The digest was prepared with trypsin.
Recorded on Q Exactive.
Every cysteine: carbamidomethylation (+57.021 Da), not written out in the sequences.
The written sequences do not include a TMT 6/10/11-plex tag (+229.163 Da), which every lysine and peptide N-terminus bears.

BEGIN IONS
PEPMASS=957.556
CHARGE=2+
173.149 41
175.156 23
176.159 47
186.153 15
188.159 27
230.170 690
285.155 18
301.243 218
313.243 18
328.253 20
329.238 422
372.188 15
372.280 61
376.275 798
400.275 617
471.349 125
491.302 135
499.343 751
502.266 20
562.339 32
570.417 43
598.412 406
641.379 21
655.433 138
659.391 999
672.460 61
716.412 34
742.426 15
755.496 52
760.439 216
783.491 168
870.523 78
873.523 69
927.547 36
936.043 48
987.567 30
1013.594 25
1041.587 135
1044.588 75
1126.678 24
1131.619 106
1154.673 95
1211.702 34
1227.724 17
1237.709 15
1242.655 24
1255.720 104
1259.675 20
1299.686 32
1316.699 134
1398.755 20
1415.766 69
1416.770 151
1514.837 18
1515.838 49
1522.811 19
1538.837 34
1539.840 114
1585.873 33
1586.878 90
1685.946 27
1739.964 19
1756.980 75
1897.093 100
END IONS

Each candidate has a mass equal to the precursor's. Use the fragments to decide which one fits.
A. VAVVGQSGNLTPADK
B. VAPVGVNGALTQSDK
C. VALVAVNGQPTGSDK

Answer: A
b and y ions that find a matching peak: 26 for A, 7 for B and 7 for C.

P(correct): 0.99
Peak identities:
659.391 y4
376.275 y1
499.343 b3
230.170 tag ion
400.275 b2
329.238 b1
598.412 b4
301.243 a1
760.439 y5
783.491 b6
655.433 b5
1041.587 b9
491.302 y2
1316.699 y11
471.349 a3
1131.619 y9
1255.720 b11
1154.673 b10
870.523 b7
1044.588 y8
873.523 y6
1415.766 y12
372.280 a2
755.496 a6
570.417 a4
927.547 b8
1538.837 b14
1585.873 y14
562.339 y3
987.567 y7
1013.594 a9
1126.678 a10
1242.655 y10-NH3
641.379 y4-H2O
1259.675 y10
285.155 internal-VGQ
1514.837 y13
1227.724 a11
1237.709 b11-H2O
742.426 y5-H2O
372.188 internal-VGQS